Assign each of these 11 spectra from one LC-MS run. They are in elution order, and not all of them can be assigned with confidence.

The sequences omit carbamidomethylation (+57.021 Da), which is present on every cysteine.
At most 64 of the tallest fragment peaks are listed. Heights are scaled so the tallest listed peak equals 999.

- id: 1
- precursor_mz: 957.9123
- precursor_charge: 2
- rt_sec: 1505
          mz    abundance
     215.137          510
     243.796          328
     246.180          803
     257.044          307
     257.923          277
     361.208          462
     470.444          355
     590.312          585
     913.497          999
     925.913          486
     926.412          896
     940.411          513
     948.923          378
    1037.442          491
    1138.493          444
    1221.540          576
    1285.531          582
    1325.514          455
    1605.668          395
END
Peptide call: EIYSHM[+15.9949]TCATDTQN[+0.9840]VK (confidence 90%)
Explained intensity: 68%; Cleavages seen: 6 of 15; Order not fixed by the main ion series: E1-H5, C8-D11, T12-Q13, V15-K16
Ion assignments:
ion	m/z
y2	246.180
y3	361.208
y5	590.312
y9	1037.442
y10	1138.493
y11	1285.531
b11	1325.514
y11-CH4SO	1221.540
a2	215.137
parent-CH4SO²⁺	925.913
parent-H2O²⁺	948.923
parent-CH4SO²⁺ iso1	926.412

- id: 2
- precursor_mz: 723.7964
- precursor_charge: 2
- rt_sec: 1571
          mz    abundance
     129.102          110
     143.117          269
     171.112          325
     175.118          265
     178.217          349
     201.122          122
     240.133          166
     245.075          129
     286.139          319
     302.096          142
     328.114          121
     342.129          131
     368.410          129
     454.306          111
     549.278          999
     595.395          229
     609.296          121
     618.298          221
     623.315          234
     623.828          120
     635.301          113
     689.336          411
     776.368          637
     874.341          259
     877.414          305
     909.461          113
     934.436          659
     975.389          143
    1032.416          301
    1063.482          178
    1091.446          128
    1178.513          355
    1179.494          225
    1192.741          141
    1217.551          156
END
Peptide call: VADEGTSAS[+79.9663]PGGYR (confidence 99%)
Explained intensity: 68%; Cleavages seen: 7 of 13; Source protein: Rab effector MyRIP (MYRIP, Q8NFW9); Position in protein: 272-285; Protein's organism: Homo sapiens; Order not fixed by the main ion series: V1-A2, S7-S9, P10-Y13
Ion assignments:
ion	m/z
y1	175.118
y5	549.278
y8	874.341
y9	975.389
y10	1032.416
b2	171.112
b3	286.139
y6-H3PO4	618.298
y7-H3PO4	689.336
y8-H3PO4	776.368
y9-H3PO4	877.414
y10-H3PO4	934.436
y11-H3PO4	1063.482
y12-H3PO4	1178.513
a2	143.117
internal DE	245.075
internal DEG	302.096

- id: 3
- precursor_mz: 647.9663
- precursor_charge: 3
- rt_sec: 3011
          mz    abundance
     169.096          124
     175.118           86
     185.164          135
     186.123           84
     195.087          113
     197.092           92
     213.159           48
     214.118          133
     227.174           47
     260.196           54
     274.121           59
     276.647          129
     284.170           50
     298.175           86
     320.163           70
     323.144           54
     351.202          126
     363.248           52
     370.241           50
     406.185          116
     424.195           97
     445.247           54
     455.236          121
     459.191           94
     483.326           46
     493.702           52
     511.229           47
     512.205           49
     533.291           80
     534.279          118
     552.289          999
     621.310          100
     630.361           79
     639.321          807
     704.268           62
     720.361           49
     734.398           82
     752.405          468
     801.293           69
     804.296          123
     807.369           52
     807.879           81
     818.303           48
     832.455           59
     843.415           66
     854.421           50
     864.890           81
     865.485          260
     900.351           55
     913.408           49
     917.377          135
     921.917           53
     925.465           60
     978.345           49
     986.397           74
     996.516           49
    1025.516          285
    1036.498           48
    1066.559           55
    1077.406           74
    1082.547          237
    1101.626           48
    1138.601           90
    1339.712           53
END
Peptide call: VNN[+0.9840]GGCSNLCLLSPGGGHK (confidence 85%); VNNGGCSN[+0.9840]LCLLSPGGGHK (confidence 10%)
The peaks do not settle the modification site.
Explained intensity: 65%; Cleavages seen: 11 of 18; Source protein: Prolow-density lipoprotein receptor-related protein 1 (LRP1, Q07954); Position in protein: 3296-3314; Protein's organism: Homo sapiens; Order not fixed by the main ion series: G4-N8, H18-K19
Ion assignments (first sequence):
ion	m/z
y2	284.170
y5	455.236
y6	552.289
y6²⁺	276.647
y7	639.321
y7²⁺	320.163
y8	752.405
y9	865.485
y10	1025.516
y11	1138.601
y16²⁺	807.369
y17²⁺	864.890
y18²⁺	921.917
b2	214.118
b8	804.296
b9	917.377
b10	1077.406
y7-H2O	621.310
y8-H2O	734.398
y18-NH3²⁺	913.408
b2-NH3	197.092
b9-NH3	900.351
a2	186.123
internal GH	195.087
internal LL	227.174
internal LC	274.121
internal LSP	298.175
internal PGGGH	406.185

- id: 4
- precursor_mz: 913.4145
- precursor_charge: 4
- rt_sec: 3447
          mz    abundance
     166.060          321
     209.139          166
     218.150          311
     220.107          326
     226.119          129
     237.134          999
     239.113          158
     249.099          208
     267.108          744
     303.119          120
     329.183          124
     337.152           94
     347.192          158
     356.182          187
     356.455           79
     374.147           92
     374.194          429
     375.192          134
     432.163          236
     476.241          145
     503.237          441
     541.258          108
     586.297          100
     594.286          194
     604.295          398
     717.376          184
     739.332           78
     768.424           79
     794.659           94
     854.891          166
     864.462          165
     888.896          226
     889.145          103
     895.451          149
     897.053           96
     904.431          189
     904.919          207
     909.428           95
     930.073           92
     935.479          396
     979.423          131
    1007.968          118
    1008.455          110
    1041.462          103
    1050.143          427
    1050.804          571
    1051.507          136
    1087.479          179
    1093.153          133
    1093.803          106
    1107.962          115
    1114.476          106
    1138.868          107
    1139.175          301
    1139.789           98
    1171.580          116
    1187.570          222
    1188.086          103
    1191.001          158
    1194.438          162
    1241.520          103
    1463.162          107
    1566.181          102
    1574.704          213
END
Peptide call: VHHEPQLSDKVHN[+0.9840]DAQSFDYDHDAFLGAEEAK (confidence 80%)
Ion assignments:
ion	m/z
y2	218.150
y3	347.192
y4	476.241
y6	604.295
y7	717.376
y9	935.479
y11	1187.570
y11²⁺	594.286
y21²⁺	1191.001
y28²⁺	1574.704
y28³⁺	1050.143
y29³⁺	1093.153
b2	237.134
b3	374.194
b4	503.237
b10	1171.580
b10²⁺	586.297
b15²⁺	854.891
y3-H2O	329.183
y28-NH3²⁺	1566.181
b3-H2O	356.182
a2	209.139
internal PQ	226.119
internal HE-CO	239.113
internal HE-H2O	249.099
internal HE	267.108
internal PQLSD	541.258

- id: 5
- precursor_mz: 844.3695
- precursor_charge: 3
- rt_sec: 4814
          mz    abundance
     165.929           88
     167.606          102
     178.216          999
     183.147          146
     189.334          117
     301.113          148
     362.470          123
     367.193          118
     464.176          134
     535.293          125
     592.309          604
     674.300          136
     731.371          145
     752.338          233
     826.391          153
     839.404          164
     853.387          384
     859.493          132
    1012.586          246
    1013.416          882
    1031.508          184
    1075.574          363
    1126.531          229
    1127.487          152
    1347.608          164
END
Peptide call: GALCDTNPLN[+0.9840]GQYICTCPQGYK (confidence 45%); GALCDTN[+0.9840]PLNGQYICTCPQGYK (confidence 10%)
Ion assignments (first sequence):
ion	m/z
y3	367.193
y5	592.309
y6	752.338
y7	853.387
y8	1013.416
internal N[+0.9840]GQ	301.113
internal N[+0.9840]GQY	464.176

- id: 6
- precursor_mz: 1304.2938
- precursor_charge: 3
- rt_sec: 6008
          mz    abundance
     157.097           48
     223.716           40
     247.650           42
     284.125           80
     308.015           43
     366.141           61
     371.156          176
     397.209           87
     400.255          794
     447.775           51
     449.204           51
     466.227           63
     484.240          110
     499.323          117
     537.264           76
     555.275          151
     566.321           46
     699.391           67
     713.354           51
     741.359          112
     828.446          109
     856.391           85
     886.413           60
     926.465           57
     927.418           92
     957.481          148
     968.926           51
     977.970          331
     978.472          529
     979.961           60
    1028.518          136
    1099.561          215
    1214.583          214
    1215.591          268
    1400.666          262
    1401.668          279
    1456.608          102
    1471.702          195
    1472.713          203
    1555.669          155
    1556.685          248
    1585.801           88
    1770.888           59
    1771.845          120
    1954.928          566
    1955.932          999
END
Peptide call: no confident match

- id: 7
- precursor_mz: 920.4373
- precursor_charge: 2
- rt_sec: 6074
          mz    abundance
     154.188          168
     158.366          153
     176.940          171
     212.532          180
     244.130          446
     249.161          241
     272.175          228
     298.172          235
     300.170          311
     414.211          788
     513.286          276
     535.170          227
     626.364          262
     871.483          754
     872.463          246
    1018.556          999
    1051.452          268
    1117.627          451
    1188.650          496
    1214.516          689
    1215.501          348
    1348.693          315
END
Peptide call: IWNVIYEENCFKPQ (confidence 90%)
Explained intensity: 40%; Cleavages seen: 6 of 13; Source protein: ERO1-like protein alpha (ERO1A, Q96HE7); Position in protein: 199-212; Protein's organism: Homo sapiens; Order not fixed by the main ion series: I1-W2, E7-K12, P13-Q14
Ion assignments:
ion	m/z
y2	244.130
y8	1051.452
y9	1214.516
b2	300.170
b3	414.211
b4	513.286
b5	626.364
a2	272.175

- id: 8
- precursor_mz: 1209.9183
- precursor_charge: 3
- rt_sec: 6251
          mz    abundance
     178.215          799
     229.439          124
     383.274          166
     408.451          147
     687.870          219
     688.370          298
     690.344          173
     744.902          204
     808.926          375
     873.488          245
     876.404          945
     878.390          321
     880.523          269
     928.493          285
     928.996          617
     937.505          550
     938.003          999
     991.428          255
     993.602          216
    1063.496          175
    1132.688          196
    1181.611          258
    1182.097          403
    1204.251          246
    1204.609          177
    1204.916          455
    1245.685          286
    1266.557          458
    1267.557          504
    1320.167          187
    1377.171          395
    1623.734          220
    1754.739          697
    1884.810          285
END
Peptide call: LLRPSLAELHDELEKEPFEDGFAN[+0.9840]GEESTPTR (confidence 90%)
Explained intensity: 64%; Cleavages seen: 11 of 31; Source protein: Solute carrier family 12 member 2 (SLC12A2, P55011); Position in protein: 238-269; Protein's organism: Homo sapiens; Order not fixed by the main ion series: L1-R3, P4-E8, H10-D11, L13-E14, K15-E16, P17-D20, G21-A23, G25-E26, E27-R32
Ion assignments:
ion	m/z
y6	690.344
y8	876.404
y9	991.428
y12	1266.557
y16	1754.739
b3	383.274
b8	880.523
b9	993.602
b11	1245.685
b12²⁺	687.870
b14²⁺	808.926
b16²⁺	937.505
b20²⁺	1181.611
b16-H2O²⁺	928.493
b16-NH3²⁺	928.996
parent-NH3³⁺	1204.251
b12²⁺ iso1	688.370
b16²⁺ iso1	938.003
y12 iso1	1267.557

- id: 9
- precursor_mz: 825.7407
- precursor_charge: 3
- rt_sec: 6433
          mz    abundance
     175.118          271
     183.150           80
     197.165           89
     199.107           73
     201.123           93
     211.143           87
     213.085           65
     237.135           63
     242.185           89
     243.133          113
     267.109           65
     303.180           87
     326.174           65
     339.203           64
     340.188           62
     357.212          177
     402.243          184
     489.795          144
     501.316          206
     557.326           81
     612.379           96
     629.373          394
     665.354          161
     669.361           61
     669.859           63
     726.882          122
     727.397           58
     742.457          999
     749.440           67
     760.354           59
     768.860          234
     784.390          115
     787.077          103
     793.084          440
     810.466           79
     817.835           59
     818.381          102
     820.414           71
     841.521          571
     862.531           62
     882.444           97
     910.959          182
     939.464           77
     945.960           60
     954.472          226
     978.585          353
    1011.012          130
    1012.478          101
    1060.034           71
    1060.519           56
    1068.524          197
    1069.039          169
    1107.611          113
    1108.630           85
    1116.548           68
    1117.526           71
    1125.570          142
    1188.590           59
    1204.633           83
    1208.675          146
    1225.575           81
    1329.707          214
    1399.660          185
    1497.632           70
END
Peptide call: KLDLSGLT[+79.9663]DDETEHVLQVVQR (confidence 95%)
Explained intensity: 72%; Cleavages seen: 16 of 20; Source protein: Rab effector MyRIP (MYRIP, Q8NFW9); Position in protein: 4-24; Protein's organism: Homo sapiens; Order not fixed by the main ion series: K1-L2, L4-S5, G6-T8
Ion assignments:
ion	m/z
y1	175.118
y2	303.180
y3	402.243
y4	501.316
y5	629.373
y6	742.457
y7	841.521
y8	978.585
y8²⁺	489.795
y9	1107.611
y10	1208.675
y11²⁺	669.361
y12²⁺	726.882
y13²⁺	784.390
y19²⁺	1117.526
b2	242.185
b3	357.212
b5	557.326
b13	1497.632
b14²⁺	817.835
y15-H3PO4²⁺	882.444
y16-H3PO4²⁺	910.959
y17-H3PO4²⁺	954.472
y18-H3PO4²⁺	1011.012
y19-H3PO4²⁺	1068.524
b3-H2O	339.203
b3-NH3	340.188
b8-H3PO4	810.466
b13-H3PO4	1399.660
b14-H3PO4²⁺	768.860
b15-H3PO4²⁺	818.381
parent-H3PO4³⁺	793.084
internal LS	201.123
internal HV	237.135
internal EH	267.109
y11²⁺ iso1	669.859

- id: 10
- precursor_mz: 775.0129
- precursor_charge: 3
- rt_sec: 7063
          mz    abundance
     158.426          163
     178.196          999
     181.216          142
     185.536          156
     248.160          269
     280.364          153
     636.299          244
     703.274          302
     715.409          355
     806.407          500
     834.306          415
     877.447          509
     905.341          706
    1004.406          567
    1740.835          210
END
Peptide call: CFFHQ[-17.0265]MAVEQGQAGLAAMDTK (confidence 35%)
Ion assignments:
ion	m/z
y2	248.160
y6	636.299
y8	806.407
y9	877.447
b5	703.274
b6	834.306
b7	905.341
b8	1004.406

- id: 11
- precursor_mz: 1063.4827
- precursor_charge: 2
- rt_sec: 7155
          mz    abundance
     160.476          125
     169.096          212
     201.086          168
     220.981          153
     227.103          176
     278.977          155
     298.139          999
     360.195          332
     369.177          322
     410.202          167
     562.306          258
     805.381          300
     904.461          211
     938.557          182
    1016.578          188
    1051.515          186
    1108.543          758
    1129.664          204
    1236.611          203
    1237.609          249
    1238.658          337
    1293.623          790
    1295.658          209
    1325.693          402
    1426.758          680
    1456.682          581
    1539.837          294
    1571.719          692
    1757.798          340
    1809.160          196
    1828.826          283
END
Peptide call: APEAWDYGQGFVNEE[+14.0157]MIR (confidence 60%); APEAWDYGQGFVNEEMIR[+14.0157] (confidence 15%); APEAWDYGQGFVNE[+14.0157]EMIR (confidence 10%)
The peaks do not settle the modification site.
Source protein: NADH-cytochrome b5 reductase 3 (CYB5R3, P00387); Position in protein: 242-259; Protein's organism: Homo sapiens
Ion assignments (first sequence):
ion	m/z
y4	562.306
y6	805.381
y7	904.461
y8	1051.515
y9	1108.543
y10	1236.611
y11	1293.623
y12	1456.682
y13	1571.719
y14	1757.798
y15	1828.826
b2	169.096
b3	298.139
b4	369.177
internal EA	201.086
internal PE	227.103
y10 iso1	1237.609

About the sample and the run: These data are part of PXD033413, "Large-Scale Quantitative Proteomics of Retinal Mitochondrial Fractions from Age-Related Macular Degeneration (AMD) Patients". The sample derives from Homo sapiens. Conditions of this sample: material: retinal pigment epithelium, organelle-enriched fraction; clinical group: early AMD (Minnesota Grading System stage 2). enzyme=trypsin. Source instrument: Orbitrap Fusion Lumos.